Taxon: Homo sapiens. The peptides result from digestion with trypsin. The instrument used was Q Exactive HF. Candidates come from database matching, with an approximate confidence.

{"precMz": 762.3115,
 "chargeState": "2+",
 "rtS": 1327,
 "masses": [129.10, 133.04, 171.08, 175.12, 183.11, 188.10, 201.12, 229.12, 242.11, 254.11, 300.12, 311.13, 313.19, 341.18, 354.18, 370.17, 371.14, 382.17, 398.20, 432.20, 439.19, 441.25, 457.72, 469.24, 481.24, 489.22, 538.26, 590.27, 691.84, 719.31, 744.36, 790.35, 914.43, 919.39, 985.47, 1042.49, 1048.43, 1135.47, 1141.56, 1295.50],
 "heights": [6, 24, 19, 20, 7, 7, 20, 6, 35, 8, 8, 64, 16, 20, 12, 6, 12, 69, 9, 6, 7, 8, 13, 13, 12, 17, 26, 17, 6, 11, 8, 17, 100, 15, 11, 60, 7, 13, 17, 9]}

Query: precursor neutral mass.
1522.608 Da, the result of (m/z minus 1.00728) times 2.

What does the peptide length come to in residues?
The peptide is 13 residues long.

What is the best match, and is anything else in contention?
EVC(cam)SEQ(deam)AETGPC(cam)R
Confidence: firm

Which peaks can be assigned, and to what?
[(133.04, "immonium C(cam)"), (175.12, "y1"), (201.12, "a2"), (229.12, "b2"), (371.14, "b3-H2O"), (432.20, "y3"), (489.22, "y4"), (590.27, "y5"), (719.31, "y6"), (790.35, "y7"), (919.39, "y8"), (1048.43, "y9"), (1135.47, "y10"), (1295.50, "y11")]

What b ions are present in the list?
b2.

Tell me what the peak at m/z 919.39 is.
The signal at m/z 919.39 corresponds to y8, namely the last 8 residues (QAETGPCR), charge 1+.

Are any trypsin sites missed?
No.

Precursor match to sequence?
The calculated m/z equals 762.3087; accordingly, the error equals +3.7 ppm.